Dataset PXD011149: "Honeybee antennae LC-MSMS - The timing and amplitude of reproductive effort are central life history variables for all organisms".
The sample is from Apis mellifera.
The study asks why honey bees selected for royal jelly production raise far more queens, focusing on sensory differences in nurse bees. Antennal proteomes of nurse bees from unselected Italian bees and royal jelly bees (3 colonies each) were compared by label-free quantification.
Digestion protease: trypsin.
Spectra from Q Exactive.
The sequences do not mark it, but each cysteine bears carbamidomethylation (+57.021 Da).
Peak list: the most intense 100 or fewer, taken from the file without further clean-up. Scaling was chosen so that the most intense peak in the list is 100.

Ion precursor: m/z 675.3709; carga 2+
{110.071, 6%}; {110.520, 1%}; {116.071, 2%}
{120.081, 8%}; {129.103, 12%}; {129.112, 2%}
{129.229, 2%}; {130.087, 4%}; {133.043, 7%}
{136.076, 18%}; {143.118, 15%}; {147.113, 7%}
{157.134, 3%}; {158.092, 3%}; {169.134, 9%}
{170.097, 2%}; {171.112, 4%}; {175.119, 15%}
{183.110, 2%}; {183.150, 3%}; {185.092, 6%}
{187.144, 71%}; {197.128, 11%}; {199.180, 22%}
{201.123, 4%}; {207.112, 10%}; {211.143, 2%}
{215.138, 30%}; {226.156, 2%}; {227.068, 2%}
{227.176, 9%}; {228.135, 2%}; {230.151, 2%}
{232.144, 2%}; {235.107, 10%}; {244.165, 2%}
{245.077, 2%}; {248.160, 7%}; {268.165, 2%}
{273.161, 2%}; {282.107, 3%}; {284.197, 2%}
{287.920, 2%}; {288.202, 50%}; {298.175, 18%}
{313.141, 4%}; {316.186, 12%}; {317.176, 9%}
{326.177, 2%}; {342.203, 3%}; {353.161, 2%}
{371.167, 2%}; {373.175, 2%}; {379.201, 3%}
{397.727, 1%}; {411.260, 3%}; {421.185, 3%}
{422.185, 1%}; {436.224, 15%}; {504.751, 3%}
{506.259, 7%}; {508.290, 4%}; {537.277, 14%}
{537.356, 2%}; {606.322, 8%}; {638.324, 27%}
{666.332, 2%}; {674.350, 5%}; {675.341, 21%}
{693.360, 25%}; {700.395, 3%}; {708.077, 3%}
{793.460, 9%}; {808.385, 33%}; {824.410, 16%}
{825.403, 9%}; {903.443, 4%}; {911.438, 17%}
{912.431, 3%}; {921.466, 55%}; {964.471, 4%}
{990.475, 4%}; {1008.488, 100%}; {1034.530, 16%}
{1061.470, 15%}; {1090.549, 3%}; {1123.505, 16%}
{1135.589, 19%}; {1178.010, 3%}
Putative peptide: TLTILDSGIGMTK - near certain, 99%
Chemical formula: C58H104N14O20S
Calculated mass: 1348.7272 Da
Mass error: +0.0 ppm
Matched intensity: 37%
Backbone bonds with an ion: 10 of 12
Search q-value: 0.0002
Fragment assignments:
187.14: a2+
921.47: y9+
808.39: y8+
215.14: b2+
693.36: y7+
1135.59: y11+
298.18: b3-H2O+
436.22: y4+
316.19: b3+
129.10: y1-H2O+
197.13: b2-H2O+
606.32: y6+
248.16: y2+
147.11: y1+
130.09: y1-NH3+
411.26: b4-H2O+
379.20: y3+
228.14: int. GIG
230.15: y2-H2O+
Probably co-isolated: ILDPSWTGTFGR, 2+, precursor 675.35. Ions: y1+ 175.12, b2+ 227.18, b3+ 342.20, y5+ 537.28, y6+ 638.32, y8+ 911.44, y9+ 1008.49